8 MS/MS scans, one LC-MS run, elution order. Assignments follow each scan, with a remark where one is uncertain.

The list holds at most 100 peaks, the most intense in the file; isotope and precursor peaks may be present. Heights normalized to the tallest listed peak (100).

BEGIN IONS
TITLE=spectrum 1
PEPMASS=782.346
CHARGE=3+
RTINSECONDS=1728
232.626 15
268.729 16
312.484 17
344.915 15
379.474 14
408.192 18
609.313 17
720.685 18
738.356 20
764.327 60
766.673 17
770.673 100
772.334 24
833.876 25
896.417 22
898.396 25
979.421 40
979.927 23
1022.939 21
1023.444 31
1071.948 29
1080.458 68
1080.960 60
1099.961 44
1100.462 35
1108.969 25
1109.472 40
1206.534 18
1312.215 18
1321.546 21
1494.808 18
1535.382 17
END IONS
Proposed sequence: GKDSYET(-18.01)SQLDDQSAETHSHK - 0.10 / GKDSYETSQLD(-18.01)DQSAETHSHK - 0.10 / GKDSYE(-18.01)TSQLDDQSAETHSHK - 0.05 / GKDSYETS(-18.01)QLDDQSAETHSHK - 0.05
The peaks do not settle the modification site.
Interpreted peaks, taking the likeliest candidate:
* 609.313 = y5
* 738.356 = y6
* 896.417 = y8
* 979.421 = y17++
* 1022.939 = y18++
* 1080.458 = y19++
* 1206.534 = b11
* 1321.546 = b12
* 1099.961 = b20++
* 1071.948 = y19-NH3++
* 979.927 = y17++ iso1
* 1023.444 = y18++ iso1
* 1080.960 = y19++ iso1
* 1100.462 = b20++ iso1

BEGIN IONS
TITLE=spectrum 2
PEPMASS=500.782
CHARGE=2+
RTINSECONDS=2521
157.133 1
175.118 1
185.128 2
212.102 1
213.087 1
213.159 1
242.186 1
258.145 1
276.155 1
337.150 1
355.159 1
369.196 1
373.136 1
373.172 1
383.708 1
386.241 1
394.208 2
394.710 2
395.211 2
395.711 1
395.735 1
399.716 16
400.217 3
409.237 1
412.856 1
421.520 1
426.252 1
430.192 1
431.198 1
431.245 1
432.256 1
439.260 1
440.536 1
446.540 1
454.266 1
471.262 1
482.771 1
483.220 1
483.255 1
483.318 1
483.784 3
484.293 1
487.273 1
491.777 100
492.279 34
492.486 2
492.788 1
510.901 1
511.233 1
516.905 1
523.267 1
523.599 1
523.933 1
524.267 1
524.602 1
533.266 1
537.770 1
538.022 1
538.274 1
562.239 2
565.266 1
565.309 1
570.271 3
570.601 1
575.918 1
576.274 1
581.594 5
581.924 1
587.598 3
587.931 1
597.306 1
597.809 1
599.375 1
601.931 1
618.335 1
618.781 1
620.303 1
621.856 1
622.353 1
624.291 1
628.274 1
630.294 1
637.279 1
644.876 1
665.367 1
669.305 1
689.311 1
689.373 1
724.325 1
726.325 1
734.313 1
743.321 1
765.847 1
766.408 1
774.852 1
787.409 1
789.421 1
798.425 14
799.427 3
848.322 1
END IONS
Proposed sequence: no peptide assigned

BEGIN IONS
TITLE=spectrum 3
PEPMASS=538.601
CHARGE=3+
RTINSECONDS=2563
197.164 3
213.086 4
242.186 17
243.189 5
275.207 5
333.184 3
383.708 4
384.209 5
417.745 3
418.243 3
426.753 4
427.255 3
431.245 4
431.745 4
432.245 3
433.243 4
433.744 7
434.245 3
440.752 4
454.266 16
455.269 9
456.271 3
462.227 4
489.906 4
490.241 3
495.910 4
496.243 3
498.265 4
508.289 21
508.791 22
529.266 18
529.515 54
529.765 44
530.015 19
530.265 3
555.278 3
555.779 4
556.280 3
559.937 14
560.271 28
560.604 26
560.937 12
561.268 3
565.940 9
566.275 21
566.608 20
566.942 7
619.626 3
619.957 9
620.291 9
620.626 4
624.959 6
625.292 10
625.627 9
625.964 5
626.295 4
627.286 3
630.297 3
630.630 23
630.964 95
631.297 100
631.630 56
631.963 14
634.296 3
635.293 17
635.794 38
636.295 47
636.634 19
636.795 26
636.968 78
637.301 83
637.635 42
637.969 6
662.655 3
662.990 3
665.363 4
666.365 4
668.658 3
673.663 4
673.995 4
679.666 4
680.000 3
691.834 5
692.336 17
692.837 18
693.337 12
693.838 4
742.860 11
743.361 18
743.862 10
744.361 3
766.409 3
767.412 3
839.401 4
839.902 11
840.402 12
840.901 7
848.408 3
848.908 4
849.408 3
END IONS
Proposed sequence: no reliable match

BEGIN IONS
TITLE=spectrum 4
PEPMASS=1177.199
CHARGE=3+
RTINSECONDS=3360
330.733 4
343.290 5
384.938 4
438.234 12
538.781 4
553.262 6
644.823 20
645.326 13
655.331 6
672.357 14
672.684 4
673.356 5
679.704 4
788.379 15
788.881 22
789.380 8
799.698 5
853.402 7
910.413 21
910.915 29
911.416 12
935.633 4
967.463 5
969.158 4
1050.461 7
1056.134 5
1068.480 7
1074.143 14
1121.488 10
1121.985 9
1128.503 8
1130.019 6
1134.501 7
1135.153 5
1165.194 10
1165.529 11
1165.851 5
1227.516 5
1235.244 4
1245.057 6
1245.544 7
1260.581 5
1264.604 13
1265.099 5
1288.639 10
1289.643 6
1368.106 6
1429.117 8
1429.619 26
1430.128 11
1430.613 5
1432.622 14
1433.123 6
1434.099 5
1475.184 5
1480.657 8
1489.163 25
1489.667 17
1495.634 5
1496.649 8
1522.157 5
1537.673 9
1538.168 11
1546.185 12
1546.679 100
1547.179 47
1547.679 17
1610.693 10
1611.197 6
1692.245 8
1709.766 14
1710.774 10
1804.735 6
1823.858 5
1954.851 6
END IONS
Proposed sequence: none found

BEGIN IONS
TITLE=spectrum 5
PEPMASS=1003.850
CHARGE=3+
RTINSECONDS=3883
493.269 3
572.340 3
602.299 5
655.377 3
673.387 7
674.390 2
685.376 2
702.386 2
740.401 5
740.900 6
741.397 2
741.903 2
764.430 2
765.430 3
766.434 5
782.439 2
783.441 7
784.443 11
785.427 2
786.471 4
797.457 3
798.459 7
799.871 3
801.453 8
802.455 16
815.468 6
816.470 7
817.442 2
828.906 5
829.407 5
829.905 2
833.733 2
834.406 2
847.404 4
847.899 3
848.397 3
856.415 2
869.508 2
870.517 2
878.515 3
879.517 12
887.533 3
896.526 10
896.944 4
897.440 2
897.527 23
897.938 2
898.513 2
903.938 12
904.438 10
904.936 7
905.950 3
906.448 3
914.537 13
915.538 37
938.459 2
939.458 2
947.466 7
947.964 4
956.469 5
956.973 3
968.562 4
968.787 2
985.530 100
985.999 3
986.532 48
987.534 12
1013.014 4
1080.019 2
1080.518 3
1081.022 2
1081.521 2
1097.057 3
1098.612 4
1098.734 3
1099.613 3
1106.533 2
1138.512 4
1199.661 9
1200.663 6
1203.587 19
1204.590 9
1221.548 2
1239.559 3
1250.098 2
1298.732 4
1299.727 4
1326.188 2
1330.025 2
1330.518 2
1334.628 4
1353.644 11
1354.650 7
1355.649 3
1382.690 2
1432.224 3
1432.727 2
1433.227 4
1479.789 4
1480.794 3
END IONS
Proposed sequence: KVSGSLTPTN(+0.98)YGYNDIVTIPAGATNIDVK - 0.70 / KVSGSLTPTNYGYN(+0.98)DIVTIPAGATNIDVK - 0.15
The peaks do not settle the modification site.
Protein's organism: Homo sapiens
Interpreted peaks, taking the likeliest candidate:
* 817.442 = y8
* 985.530 = y10
* 493.269 = y10++
* 1098.612 = y11
* 1199.661 = y12
* 1298.732 = y13
* 572.340 = b6
* 673.387 = b7
* 799.871 = b15++
* 856.415 = b16++
* 956.469 = b18++
* 1013.014 = b19++
* 1097.057 = b21++
* 1382.690 = b27++
* 1432.224 = b28++
* 655.377 = b7-H2O
* 847.404 = b16-H2O++
* 896.944 = b17-H2O++
* 947.466 = b18-H2O++
* 674.390 = b7 iso1
* 847.899 = b16-H2O++ iso1
* 848.397 = b16-H2O++ iso2
* 897.440 = b17-H2O++ iso1
* 897.938 = b17-H2O++ iso2
* 947.964 = b18-H2O++ iso1
* 956.973 = b18++ iso1
* 986.532 = y10 iso1
* 987.534 = y10 iso2
* 1099.613 = y11 iso1
* 1200.663 = y12 iso1
* 1299.727 = y13 iso1
* 1432.727 = b28++ iso1
* 1433.227 = b28++ iso2

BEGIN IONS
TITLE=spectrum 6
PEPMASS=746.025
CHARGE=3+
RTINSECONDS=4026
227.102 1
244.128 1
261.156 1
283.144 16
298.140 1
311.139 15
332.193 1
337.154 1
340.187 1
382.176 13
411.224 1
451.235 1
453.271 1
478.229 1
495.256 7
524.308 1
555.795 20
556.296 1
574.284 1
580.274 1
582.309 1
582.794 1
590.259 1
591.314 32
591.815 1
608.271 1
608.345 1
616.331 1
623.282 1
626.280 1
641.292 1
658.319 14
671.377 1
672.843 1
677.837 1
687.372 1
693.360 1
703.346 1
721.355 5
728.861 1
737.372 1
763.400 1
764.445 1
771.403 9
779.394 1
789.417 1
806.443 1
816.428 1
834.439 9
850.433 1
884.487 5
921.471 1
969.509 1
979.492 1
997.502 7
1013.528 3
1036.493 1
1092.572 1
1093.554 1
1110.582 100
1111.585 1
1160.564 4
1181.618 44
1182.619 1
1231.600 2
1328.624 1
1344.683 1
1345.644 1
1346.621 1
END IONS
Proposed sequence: TWRVYQYLAADC(+57.02)TSTFPR as its M+1 isotope - 0.60
Interpreted peaks:
* 834.439 = b6
* 997.502 = b7
* 1110.582 = b8
* 555.795 = b8++
* 1181.618 = b9
* 591.314 = b9++
* 816.428 = b6-H2O
* 979.492 = b7-H2O
* 1092.572 = b8-H2O
* 1093.554 = b8-NH3
* 582.309 = b9-H2O++
* 806.443 = a6
* 969.509 = a7
* 556.296 = b8++ iso1
* 591.815 = b9++ iso1
* 1111.585 = b8 iso1
* 1182.619 = b9 iso1

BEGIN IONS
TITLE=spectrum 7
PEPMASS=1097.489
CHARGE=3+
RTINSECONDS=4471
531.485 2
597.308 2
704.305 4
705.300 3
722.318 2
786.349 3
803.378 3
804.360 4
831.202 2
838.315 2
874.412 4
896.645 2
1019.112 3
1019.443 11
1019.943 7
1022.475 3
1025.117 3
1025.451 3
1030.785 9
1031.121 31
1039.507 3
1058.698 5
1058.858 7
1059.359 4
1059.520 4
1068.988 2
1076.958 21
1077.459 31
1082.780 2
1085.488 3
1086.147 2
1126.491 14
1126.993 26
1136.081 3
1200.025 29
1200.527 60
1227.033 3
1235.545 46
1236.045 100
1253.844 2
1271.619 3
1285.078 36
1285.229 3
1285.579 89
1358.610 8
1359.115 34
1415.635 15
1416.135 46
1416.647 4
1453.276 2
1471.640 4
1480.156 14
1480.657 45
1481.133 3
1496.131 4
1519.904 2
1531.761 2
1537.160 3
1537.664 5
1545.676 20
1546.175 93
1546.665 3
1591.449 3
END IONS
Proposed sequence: TVMENFVAFVDKC(+57.02)C(+57.02)AAD(-18.01)DKEAC(+57.02)FAVEGPK - 0.10 / TVMENFVAFVDKC(+57.02)C(+57.02)AADD(-18.01)KEAC(+57.02)FAVEGPK - 0.10 / TVMENFVAFVDKC(+57.02)C(+57.02)AADDKEAC(+57.02)FAVE(-18.01)GPK - 0.10 / TVMENFVAFVDKC(+57.02)C(+57.02)AADDKE(-18.01)AC(+57.02)FAVEGPK - 0.10
The peaks do not settle the modification site.
Interpreted peaks, taking the likeliest candidate:
* 1019.443 = y18++
* 1076.958 = y19++
* 1126.491 = y20++
* 1200.025 = y21++
* 1235.545 = y22++
* 1285.078 = y23++
* 1358.610 = y24++
* 1415.635 = y25++
* 1480.156 = y26++
* 1545.676 = y27++
* 1030.785 = y27+++
* 722.318 = b6
* 1227.033 = y22-NH3++
* 1471.640 = y26-NH3++
* 1537.160 = y27-NH3++
* 704.305 = b6-H2O
* 803.378 = b7-H2O
* 804.360 = b7-NH3
* 874.412 = b8-H2O
* 1019.943 = y18++ iso1
* 1031.121 = y27+++ iso1
* 1077.459 = y19++ iso1
* 1126.993 = y20++ iso1
* 1200.527 = y21++ iso1
* 1236.045 = y22++ iso1
* 1285.579 = y23++ iso1
* 1416.135 = y25++ iso1
* 1416.647 = y25++ iso2
* 1480.657 = y26++ iso1
* 1537.664 = y27-NH3++ iso1

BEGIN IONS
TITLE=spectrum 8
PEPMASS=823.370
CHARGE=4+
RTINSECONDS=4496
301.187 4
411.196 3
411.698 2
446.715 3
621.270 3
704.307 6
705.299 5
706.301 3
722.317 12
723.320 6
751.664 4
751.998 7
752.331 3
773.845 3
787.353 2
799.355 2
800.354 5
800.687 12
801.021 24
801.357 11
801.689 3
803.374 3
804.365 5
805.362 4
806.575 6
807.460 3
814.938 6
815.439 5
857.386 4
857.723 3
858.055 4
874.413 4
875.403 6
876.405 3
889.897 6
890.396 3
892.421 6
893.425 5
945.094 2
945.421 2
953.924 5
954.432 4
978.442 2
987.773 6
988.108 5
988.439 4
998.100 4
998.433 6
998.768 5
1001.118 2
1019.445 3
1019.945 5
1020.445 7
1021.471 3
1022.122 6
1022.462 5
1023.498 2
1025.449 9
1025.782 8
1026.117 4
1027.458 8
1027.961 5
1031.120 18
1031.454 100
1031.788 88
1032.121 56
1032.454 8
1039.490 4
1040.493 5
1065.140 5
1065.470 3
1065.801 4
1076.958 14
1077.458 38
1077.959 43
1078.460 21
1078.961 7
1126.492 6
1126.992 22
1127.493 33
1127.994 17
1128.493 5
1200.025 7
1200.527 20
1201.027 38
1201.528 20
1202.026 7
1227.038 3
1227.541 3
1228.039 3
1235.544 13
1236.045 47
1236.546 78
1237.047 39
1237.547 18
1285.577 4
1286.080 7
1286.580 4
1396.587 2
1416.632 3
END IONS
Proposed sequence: TVMENFVAFVDKC(+57.02)C(+57.02)AADD(-18.01)KEAC(+57.02)FAVEGPK - 0.10 / TVMENFVAFVDKC(+57.02)C(+57.02)AAD(-18.01)DKEAC(+57.02)FAVEGPK - 0.10 / TVMENFVAFVD(-18.01)KC(+57.02)C(+57.02)AADDKEAC(+57.02)FAVEGPK - 0.05 / TVMENFVAFVDKC(+57.02)C(+57.02)AADDKE(-18.01)AC(+57.02)FAVEGPK - 0.05
The peaks do not settle the modification site.
Interpreted peaks, taking the likeliest candidate:
* 301.187 = y3
* 1019.445 = y18++
* 1076.958 = y19++
* 1126.492 = y20++
* 1200.025 = y21++
* 800.354 = y21+++
* 1235.544 = y22++
* 722.317 = b6
* 892.421 = b8
* 1039.490 = b9
* 1227.038 = y22-NH3++
* 704.307 = b6-H2O
* 803.374 = b7-H2O
* 804.365 = b7-NH3
* 874.413 = b8-H2O
* 875.403 = b8-NH3
* 1021.471 = b9-H2O
* 723.320 = b6 iso1
* 800.687 = y21+++ iso1
* 801.021 = y21+++ iso2
* 801.357 = y21+++ iso3
* 805.362 = b7-NH3 iso1
* 876.405 = b8-NH3 iso1
* 893.425 = b8 iso1
* 1019.945 = y18++ iso1
* 1020.445 = y18++ iso2
* 1040.493 = b9 iso1
* 1227.541 = y22-NH3++ iso1
* 1228.039 = y22-NH3++ iso2

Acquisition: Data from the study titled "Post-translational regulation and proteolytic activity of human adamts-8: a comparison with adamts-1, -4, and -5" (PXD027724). Sample origin: Homo sapiens. In vitro digests were reduced, alkylated and trypsin-digested in urea, then desalted on C18 Sep-Pak. Analysed by nano-LC C18 90-min gradient on an Orbitrap Fusion Lumos with data-dependent CID ion-trap MS/MS, label-free. Sample details: material: recombinant osteopontin in vitro digest; treatment: ADAMTS8 digestion. Enzymatic digestion was performed using trypsin. The instrument was Orbitrap Fusion Lumos, and the fragmentation method was CID.